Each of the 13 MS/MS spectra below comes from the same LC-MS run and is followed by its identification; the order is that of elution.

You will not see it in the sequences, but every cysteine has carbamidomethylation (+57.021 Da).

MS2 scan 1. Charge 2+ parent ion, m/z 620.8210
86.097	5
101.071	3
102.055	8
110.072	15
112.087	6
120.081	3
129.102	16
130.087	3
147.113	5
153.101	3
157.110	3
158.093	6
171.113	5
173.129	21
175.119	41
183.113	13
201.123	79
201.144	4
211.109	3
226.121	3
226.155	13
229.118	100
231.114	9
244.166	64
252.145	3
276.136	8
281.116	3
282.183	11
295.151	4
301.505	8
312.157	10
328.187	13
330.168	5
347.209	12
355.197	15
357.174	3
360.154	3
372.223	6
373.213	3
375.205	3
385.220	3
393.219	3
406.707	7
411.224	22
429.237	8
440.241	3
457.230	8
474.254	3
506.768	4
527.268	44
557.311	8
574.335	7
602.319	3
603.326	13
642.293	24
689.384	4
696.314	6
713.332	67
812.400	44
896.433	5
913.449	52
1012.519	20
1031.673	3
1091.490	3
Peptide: VEVTVADSQHR (prob. 99%)
Modifications: none; Explained intensity: 68%
Interpreted peaks: 101.071 (Imm-Q), 102.055 (Imm-E), 110.072 (Imm-H), 112.087 (Imm-R-NH3), 157.110 (y1-H2O), 158.093 (y1-NH3), 171.113 (internal VA), 175.119 (y1), 201.123 (a2), 211.109 (b2-H2O), 229.118 (b2), 295.151 (y2-NH3), 312.157 (internal EVT-H2O), 328.187 (b3), 330.168 (internal EVT), 357.174 (y6^2+), 406.707 (y7^2+), 411.224 (b4-H2O), 429.237 (b4), 440.241 (y3), 457.230 (y8^2+), 506.768 (y9^2+), 527.268 (y4), 642.293 (y5), 696.314 (y6-NH3), 713.332 (y6), 812.400 (y7), 896.433 (y8-NH3), 913.449 (y8), 1012.519 (y9)

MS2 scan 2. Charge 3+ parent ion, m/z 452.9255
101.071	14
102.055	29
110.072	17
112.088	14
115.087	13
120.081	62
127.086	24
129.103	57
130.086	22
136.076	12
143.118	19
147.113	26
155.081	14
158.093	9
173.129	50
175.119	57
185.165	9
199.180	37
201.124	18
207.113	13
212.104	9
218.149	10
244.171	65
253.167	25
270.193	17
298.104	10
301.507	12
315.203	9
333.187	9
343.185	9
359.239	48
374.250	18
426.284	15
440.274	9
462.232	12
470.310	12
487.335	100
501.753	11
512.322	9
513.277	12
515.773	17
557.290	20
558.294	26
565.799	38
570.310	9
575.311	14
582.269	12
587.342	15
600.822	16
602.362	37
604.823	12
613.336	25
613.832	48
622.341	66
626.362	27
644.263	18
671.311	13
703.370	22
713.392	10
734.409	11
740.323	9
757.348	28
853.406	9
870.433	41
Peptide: LLRENEDLRAK (prob. 99%)
Modifications: none; Explained intensity: 52%; From protein: Cell wall synthesis protein Wag31 (OGH68_09060, A0ABY6I4E7)
Interpreted peaks: 102.055 (Imm-E), 112.088 (Imm-R-NH3), 129.103 (y1-H2O), 130.086 (y1-NH3), 147.113 (y1), 199.180 (a2), 201.124 (y2-NH3), 218.149 (y2), 244.171 (y4^2+), 270.193 (internal LR), 374.250 (y3), 470.310 (y4-NH3), 487.335 (y4), 512.322 (b4), 513.277 (internal LREN), 557.290 (y9-NH3^2+), 565.799 (y9^2+), 570.310 (b9^2+), 602.362 (y5), 613.336 (y10-H2O^2+), 613.832 (y10-NH3^2+), 622.341 (y10^2+), 626.362 (b5), 713.392 (y6-H2O), 853.406 (b7-NH3), 870.433 (b7)

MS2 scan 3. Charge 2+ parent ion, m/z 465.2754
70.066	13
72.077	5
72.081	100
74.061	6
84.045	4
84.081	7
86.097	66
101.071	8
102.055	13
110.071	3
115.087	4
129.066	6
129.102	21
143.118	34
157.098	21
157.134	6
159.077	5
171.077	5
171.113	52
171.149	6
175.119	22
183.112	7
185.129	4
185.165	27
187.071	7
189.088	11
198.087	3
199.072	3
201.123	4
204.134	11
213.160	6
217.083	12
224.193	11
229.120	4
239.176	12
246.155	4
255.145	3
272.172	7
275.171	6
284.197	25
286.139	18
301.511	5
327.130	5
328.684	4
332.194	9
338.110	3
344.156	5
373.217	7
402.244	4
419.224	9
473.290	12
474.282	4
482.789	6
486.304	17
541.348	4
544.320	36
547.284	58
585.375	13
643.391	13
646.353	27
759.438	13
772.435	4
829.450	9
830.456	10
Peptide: VALVGASGAGK (prob. 99%)
Modifications: none; Explained intensity: 60%; From protein: ABC transporter ATP-binding protein/permease (OGH68_30840, A0ABY6IEK2)
Interpreted peaks: 72.081 (Imm-V), 84.081 (Imm-K-NH3), 86.097 (Imm-L/I), 101.071 (internal GA-CO), 129.066 (internal GA), 129.102 (y1-H2O), 143.118 (a2), 157.098 (internal VG), 157.134 (internal AL-CO), 159.077 (internal AS), 171.113 (b2), 185.129 (internal AL), 185.165 (internal LV-CO), 204.134 (y2), 213.160 (internal LV), 275.171 (y3), 284.197 (b3), 332.194 (y4), 419.224 (y5), 547.284 (y7), 646.353 (y8), 759.438 (y9)

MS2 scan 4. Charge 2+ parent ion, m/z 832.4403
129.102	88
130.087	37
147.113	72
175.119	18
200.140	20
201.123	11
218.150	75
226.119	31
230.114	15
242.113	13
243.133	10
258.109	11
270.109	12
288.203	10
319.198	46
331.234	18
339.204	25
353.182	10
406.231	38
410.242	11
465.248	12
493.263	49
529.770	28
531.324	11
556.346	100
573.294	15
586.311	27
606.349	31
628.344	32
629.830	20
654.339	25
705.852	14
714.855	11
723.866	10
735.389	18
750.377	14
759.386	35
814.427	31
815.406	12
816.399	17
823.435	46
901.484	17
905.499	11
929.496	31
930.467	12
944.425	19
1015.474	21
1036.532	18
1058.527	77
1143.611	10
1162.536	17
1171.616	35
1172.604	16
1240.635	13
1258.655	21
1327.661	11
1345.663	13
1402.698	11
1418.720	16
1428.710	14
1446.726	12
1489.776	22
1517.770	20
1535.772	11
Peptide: LKDRDMGIELSSTAK (prob. 99%)
Modifications: none; Explained intensity: 69%; From protein: ATP-dependent Clp protease ATP-binding subunit (OGH68_20580, A0ABY6ICN5)
Interpreted peaks: 129.102 (y1-H2O), 130.087 (y1-NH3), 147.113 (y1), 200.140 (y2-H2O), 201.123 (y2-NH3), 218.150 (y2), 243.133 (internal IE), 319.198 (y3), 339.204 (b3-H2O), 406.231 (y4), 465.248 (b8^2+), 493.263 (y5), 529.770 (b9^2+), 586.311 (b10^2+), 606.349 (y6), 628.344 (b5), 629.830 (b11^2+), 654.339 (y12^2+), 714.855 (b13-H2O^2+), 723.866 (b13^2+), 735.389 (y7), 750.377 (b14-H2O^2+), 759.386 (b6), 816.399 (b7), 823.435 (prec-H2O^2+), 905.499 (y9), 929.496 (b8), 1036.532 (y10), 1058.527 (b9), 1171.616 (b10), 1240.635 (b11-H2O), 1258.655 (b11), 1327.661 (b12-H2O), 1345.663 (b12), 1428.710 (b13-H2O), 1446.726 (b13), 1489.776 (a14), 1517.770 (b14)

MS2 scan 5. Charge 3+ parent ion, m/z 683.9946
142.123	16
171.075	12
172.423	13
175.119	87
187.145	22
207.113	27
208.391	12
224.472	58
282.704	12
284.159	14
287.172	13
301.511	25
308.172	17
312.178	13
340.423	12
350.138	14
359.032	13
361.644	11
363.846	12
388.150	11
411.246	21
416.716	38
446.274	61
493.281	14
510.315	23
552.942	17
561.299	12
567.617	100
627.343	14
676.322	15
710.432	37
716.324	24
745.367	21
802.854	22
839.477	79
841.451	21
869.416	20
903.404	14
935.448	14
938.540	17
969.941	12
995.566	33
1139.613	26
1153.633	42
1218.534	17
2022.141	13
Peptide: YADLRGYTYDRDDVTAR (prob. 90%)
Modifications: none; Explained intensity: 38%; From protein: Proteasome subunit alpha (prcA, A0ABY6I2K3)
Interpreted peaks: 175.119 (y1), 207.113 (a2), 350.138 (b3), 416.716 (y7^2+), 446.274 (y4), 561.299 (y5), 567.617 (y14^3+), 676.322 (y6), 716.324 (y12^2+), 802.854 (b13^2+), 935.448 (y16-NH3^2+), 1218.534 (b10)

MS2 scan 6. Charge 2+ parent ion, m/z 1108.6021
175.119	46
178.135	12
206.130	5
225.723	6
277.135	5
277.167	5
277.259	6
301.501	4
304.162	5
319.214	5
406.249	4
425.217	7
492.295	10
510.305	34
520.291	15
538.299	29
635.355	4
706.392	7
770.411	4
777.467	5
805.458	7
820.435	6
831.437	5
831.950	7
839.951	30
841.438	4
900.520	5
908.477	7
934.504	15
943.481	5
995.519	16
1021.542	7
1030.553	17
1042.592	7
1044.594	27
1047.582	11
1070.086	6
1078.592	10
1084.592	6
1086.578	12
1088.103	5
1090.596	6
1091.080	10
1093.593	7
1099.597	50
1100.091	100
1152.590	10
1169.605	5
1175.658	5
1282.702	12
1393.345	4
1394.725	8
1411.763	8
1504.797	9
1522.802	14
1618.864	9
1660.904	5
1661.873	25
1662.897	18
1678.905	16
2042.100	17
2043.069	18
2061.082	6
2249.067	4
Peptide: LLSSHPAVEIGAVTAHSSAGRR (prob. 99%)
Modifications: none; Explained intensity: 66%
Interpreted peaks: 175.119 (y1), 425.217 (internal LSSH), 510.305 (a5), 520.291 (b5-H2O), 538.299 (b5), 635.355 (b6), 706.392 (b7), 770.411 (y7), 777.467 (a8), 805.458 (b8), 831.437 (y17-NH3^2+), 839.951 (y17^2+), 841.438 (y8), 908.477 (y18^2+), 934.504 (b9), 943.481 (b20^2+), 995.519 (y20^2+), 1021.542 (b21^2+), 1047.582 (b10), 1086.578 (b11-H2O), 1099.597 (prec-H2O^2+), 1100.091 (prec-NH3^2+), 1152.590 (y12-NH3), 1169.605 (y12), 1175.658 (b12), 1282.702 (y13), 1394.725 (y14-NH3), 1411.763 (y14), 1660.904 (y17-H2O), 1661.873 (y17-NH3), 1678.905 (y17), 2042.100 (b21)

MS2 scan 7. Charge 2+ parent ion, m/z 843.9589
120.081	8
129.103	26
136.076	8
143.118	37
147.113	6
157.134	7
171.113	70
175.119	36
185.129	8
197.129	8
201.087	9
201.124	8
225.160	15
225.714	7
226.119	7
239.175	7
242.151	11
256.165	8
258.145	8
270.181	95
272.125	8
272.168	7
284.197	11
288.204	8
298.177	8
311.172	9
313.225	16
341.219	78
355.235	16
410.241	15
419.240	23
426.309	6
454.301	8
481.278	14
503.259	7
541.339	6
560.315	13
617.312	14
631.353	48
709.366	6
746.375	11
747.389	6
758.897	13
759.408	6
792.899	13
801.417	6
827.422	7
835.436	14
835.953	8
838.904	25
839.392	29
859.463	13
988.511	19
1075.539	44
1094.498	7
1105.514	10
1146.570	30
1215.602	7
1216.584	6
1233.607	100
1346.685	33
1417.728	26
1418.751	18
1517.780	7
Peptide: AVVAISASELDAGAREK (prob. 99%)
Modifications: none; Explained intensity: 67%; From protein: TetR/AcrR family transcriptional regulator (OGH68_26610, A0ABY6II35)
Interpreted peaks: 129.103 (y1-H2O), 143.118 (a2), 147.113 (y1), 157.134 (internal AI-CO), 171.113 (b2), 185.129 (internal AI), 201.124 (internal IS), 258.145 (y2-H2O), 270.181 (b3), 284.197 (internal VAI), 313.225 (a4), 341.219 (b4), 426.309 (a5), 454.301 (b5), 541.339 (b6), 560.315 (y5), 617.312 (y12^2+), 631.353 (y6), 709.366 (y14^2+), 746.375 (y7), 758.897 (y15^2+), 835.436 (prec-NH3^2+), 859.463 (y8), 988.511 (y9), 1075.539 (y10), 1146.570 (y11), 1215.602 (y12-H2O), 1216.584 (y12-NH3), 1233.607 (y12), 1346.685 (y13), 1417.728 (y14)

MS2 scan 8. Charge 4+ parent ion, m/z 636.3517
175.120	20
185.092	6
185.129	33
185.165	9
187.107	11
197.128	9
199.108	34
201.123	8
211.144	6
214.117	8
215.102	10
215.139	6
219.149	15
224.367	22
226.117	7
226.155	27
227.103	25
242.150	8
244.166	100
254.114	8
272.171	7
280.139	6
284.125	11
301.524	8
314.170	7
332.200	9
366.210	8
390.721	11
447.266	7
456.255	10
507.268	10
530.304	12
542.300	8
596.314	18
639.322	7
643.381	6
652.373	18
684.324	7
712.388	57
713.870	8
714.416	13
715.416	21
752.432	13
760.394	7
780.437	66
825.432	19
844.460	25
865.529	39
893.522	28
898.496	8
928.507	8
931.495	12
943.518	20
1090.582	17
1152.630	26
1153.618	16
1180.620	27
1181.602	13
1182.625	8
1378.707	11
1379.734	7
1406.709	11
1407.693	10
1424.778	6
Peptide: ALDRPVQLPEPSSPGPRFPGTVPK (prob. 90%)
Modifications: none; Explained intensity: 41%; From protein: FxSxx-COOH system tetratricopeptide repeat protein (fxsT, A0ABY6I2X8)
Interpreted peaks: 185.129 (b2), 226.155 (y2-H2O), 242.150 (y5-H2O^2+), 244.166 (y2), 390.721 (b7^2+), 447.266 (b8^2+), 456.255 (b4), 652.373 (b6), 712.388 (y14^2+), 780.437 (b7), 825.432 (y16^2+), 865.529 (a8), 893.522 (b8)

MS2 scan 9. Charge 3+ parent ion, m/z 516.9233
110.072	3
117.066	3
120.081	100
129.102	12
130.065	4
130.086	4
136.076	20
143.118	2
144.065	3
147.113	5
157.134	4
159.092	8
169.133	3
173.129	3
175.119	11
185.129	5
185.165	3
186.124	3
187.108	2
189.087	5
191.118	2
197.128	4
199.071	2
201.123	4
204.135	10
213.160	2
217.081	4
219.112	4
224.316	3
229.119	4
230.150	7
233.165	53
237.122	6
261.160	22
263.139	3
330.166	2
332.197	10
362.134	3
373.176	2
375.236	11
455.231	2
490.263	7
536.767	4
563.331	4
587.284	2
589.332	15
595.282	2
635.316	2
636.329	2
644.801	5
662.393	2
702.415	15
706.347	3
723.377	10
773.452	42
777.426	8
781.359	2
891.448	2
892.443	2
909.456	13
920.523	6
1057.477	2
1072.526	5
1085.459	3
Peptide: FLDTYWSRFEGK (prob. 99%)
Modifications: none; Explained intensity: 59%; From protein: Acetyl-coenzyme A synthetase (acs, A0ABY6I953)
Interpreted peaks: 120.081 (Imm-F), 129.102 (y1-H2O), 130.086 (y1-NH3), 136.076 (Imm-Y), 147.113 (y1), 159.092 (Imm-W), 186.124 (y2-H2O), 187.108 (y2-NH3), 189.087 (internal DT-CO), 199.071 (internal DT-H2O), 201.123 (internal LD-CO), 204.135 (y2), 217.081 (internal DT), 229.119 (internal LD), 233.165 (a2), 261.160 (b2), 330.166 (internal LDT), 455.231 (y7^2+), 536.767 (y8^2+), 587.284 (y9^2+), 644.801 (y10^2+), 706.347 (y6-NH3), 723.377 (y6), 891.448 (y7-H2O), 909.456 (y7), 1072.526 (y8)

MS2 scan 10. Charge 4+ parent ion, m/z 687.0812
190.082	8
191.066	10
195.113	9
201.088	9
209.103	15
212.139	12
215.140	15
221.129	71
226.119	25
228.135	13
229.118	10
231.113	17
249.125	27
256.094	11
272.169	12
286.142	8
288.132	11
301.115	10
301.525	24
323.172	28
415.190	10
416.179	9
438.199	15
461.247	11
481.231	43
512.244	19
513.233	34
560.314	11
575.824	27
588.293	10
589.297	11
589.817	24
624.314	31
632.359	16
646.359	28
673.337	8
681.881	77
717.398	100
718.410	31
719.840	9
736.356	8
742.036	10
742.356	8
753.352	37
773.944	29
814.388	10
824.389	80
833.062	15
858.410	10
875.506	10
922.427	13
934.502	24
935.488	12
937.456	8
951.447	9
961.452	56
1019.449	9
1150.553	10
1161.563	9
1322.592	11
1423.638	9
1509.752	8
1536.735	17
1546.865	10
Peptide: FTGSEIASRFPDFDTIHAEYTGQR (prob. 90%)
Modifications: none; Explained intensity: 33%
Interpreted peaks: 221.129 (a2), 231.113 (b2-H2O), 249.125 (b2), 288.132 (b3-H2O), 461.247 (y4), 481.231 (y8^2+), 588.293 (y10^2+), 624.314 (y5), 719.840 (b13-NH3^2+), 742.036 (y19^3+), 753.352 (y6), 824.389 (y7), 833.062 (y22^3+), 961.452 (y8)

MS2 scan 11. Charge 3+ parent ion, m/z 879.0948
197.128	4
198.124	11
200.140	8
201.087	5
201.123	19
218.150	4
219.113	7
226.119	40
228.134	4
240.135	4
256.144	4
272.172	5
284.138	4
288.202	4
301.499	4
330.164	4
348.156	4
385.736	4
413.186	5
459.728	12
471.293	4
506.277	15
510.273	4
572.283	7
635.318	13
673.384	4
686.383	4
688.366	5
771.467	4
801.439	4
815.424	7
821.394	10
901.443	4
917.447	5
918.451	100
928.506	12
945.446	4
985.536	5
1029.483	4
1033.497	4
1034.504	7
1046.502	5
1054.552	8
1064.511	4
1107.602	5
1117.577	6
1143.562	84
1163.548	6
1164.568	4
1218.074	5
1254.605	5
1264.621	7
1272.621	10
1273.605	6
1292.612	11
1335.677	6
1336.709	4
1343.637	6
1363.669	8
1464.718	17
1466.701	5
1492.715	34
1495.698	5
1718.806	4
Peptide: TVESIREIGCFAEPQPWESMIR (prob. 99%)
Modifications: only the fixed ones; Explained intensity: 76%; From protein: tRNA (adenine(58)-N(1))-methyltransferase TrmI (OGH68_06905, A0ABY6I380)
Interpreted peaks: 198.124 (internal PQ-CO), 201.087 (internal AE), 201.123 (b2), 219.113 (internal FA), 226.119 (internal PQ), 256.144 (internal PW-CO), 284.138 (internal PW), 288.202 (y2), 330.164 (b3), 348.156 (internal FAE), 459.728 (y7^2+), 506.277 (y4), 572.283 (y9^2+), 635.318 (y5), 686.383 (b6), 815.424 (b7), 821.394 (y6), 918.451 (y7), 928.506 (b8), 985.536 (b9), 1029.483 (y8-NH3), 1046.502 (y8), 1143.562 (y9), 1218.074 (y20^2+), 1254.605 (y10-H2O), 1272.621 (y10), 1292.612 (b11), 1335.677 (a12), 1343.637 (y11), 1363.669 (b12), 1464.718 (a13), 1492.715 (b13)

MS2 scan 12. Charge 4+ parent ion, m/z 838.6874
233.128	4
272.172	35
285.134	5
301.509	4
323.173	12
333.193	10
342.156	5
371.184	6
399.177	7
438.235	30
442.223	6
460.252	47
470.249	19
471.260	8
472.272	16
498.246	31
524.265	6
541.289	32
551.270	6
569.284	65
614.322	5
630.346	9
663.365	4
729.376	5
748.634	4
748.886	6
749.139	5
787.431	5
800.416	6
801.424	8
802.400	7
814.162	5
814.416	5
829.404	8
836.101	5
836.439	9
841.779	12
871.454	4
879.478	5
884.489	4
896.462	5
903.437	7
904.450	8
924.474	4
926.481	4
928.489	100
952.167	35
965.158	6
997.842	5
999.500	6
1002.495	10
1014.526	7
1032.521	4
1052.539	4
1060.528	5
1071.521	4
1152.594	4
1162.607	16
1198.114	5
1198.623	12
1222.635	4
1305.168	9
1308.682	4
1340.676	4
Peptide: VGGFHAPYPPARLEEEYLPGLDRVLDAVDR (prob. 90%)
Modifications: none; Explained intensity: 57%; From protein: 3-methyl-2-oxobutanoate dehydrogenase (2-methylpropanoyl-transferring) (OGH68_18970, A0ABY6I8M9)
Interpreted peaks: 285.134 (internal FH), 342.156 (internal GFH), 399.177 (internal GGFH), 460.252 (y4), 470.249 (a5), 472.272 (y8^2+), 498.246 (b5), 541.289 (a6), 551.270 (b6-H2O), 569.284 (b6), 663.365 (y12^2+), 787.431 (y7), 801.424 (y14^2+), 802.400 (b15-H2O^2+), 829.404 (b8), 841.779 (y22^3+), 926.481 (b25^3+), 928.489 (y24^3+), 952.167 (y25^3+), 997.842 (y26^3+), 1308.682 (y12-NH3)

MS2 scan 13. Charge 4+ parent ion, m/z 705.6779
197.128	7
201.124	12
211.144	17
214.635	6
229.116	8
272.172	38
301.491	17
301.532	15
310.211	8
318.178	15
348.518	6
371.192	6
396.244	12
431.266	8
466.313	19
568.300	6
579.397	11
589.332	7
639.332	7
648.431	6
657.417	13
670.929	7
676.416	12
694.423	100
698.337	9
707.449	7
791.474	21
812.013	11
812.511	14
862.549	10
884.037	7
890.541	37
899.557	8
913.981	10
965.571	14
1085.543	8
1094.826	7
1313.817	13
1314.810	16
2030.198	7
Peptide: RPVIIDPVYGSPLVTSLINKILLNGK (prob. 90%)
Modifications: none; Explained intensity: 70%; From protein: Small ribosomal subunit protein uS7 (rpsG, A0ABY6I9Y8)
Interpreted peaks: 197.128 (internal PV), 201.124 (internal VT), 211.144 (internal PL), 229.116 (internal ID), 310.211 (internal PVI), 318.178 (y3), 396.244 (b7^2+), 431.266 (y4), 466.313 (b4), 579.397 (b5), 657.417 (y6), 676.416 (b6-H2O), 694.423 (b6), 791.474 (b7), 812.013 (y15^2+), 812.511 (y15^2+ M+1), 862.549 (a8), 884.037 (y17^2+), 890.541 (b8), 899.557 (y8), 965.571 (y18^2+), 1313.817 (y12), 1314.810 (y12 M+1)

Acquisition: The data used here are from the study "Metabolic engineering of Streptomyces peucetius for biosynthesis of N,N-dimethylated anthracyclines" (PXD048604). The origin of the sample is Streptomyces peucetius subsp. caesius. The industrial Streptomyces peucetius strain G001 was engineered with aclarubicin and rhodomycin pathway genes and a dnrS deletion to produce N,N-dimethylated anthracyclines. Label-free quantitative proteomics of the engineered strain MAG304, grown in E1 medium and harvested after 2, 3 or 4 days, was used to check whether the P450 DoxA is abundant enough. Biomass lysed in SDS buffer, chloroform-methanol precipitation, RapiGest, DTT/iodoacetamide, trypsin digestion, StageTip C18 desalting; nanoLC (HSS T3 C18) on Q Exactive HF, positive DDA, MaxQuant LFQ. Proteolysis was carried out with trypsin. Fragmentation: HCD; instrument: Q Exactive HF.